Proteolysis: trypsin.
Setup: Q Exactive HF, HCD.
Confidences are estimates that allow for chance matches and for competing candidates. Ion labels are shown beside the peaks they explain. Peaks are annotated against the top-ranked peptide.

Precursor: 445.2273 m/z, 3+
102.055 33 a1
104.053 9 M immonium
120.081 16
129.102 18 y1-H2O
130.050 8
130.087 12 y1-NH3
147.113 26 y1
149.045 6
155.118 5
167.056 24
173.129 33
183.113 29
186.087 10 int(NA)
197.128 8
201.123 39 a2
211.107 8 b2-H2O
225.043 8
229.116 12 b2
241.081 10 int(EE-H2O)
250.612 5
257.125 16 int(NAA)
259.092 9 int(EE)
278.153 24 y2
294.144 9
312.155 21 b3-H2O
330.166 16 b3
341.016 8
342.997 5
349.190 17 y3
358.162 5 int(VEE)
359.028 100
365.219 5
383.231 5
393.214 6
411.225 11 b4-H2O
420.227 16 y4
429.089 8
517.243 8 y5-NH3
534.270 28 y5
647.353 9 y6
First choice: EVTVEEINAAMK (very high, 99%)
Monoisotopic mass: 1332.6595 Da; Precursor error: +0.4 ppm; Intensity explained: 55%; Backbone bonds with an ion: 8 of 11; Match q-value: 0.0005; Order taken from the database: E1-V2, V4-E6